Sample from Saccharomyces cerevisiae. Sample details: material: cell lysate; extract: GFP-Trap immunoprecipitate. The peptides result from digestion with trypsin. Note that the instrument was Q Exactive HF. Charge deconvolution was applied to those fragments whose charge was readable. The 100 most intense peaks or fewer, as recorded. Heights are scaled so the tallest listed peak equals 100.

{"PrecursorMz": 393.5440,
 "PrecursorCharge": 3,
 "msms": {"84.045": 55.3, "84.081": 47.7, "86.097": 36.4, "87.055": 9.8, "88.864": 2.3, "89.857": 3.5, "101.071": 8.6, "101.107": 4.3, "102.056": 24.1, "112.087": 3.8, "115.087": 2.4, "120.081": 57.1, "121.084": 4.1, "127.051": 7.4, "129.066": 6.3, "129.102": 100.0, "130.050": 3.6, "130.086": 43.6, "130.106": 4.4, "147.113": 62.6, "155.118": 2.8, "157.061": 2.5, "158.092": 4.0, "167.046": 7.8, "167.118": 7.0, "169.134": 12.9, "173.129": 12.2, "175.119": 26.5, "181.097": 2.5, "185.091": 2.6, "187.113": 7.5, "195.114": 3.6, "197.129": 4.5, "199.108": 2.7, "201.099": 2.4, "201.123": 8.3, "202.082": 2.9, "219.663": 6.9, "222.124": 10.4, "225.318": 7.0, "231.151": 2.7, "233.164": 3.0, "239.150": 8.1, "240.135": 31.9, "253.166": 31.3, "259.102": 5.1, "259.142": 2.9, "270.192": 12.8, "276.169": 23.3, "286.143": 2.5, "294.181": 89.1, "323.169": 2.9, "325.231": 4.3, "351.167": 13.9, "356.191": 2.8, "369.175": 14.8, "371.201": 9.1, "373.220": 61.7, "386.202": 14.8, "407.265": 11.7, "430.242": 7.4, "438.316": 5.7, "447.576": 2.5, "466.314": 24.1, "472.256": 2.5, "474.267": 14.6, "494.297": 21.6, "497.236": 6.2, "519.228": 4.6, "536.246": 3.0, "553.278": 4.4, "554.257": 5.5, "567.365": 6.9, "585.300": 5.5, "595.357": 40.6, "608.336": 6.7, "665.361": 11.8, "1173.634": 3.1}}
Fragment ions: 147.113 y1 +K, 294.181 y2 +F, 407.265 y3 +L, 494.297 y4 +S, 608.336 y5 +N, 665.361 y6 +G, 386.202 b3 +QKE, 286.143 b5^2 +QG, 129.102 y1-H2O, 130.086 y1-NH3, 276.169 y2-H2O, 239.150 b2-H2O, 240.135 b2-NH3, 120.081 b2-H2O^2, 369.175 b3-NH3, 185.091 b3-NH3^2, 497.236 b4-NH3, 553.278 b5-H2O, 554.257 b5-NH3, 101.071 a1, 259.102 internal-GNS, 84.045 immonium E-H2O, 84.081 immonium K-NH3, 86.097 immonium L/I, 87.055 immonium N, 101.107 immonium K, 102.056 immonium E, 130.106 y1-H2O isotope
Candidate sequences: {"QKEQGNSLFK": "99%"}
Mods: none | Formula: C51H83N15O17 | Theoretical neutral mass: 1177.6091 Da | Error: +0.9 ppm | Bonds covered: 7 of 9 | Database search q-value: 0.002 | From protein: TPR repeat-containing protein associated with Hsp90 (TAH1, P25638) | Location: 7-16 | Protein's organism: Saccharomyces cerevisiae | Measured neutral mass: 1177.610 Da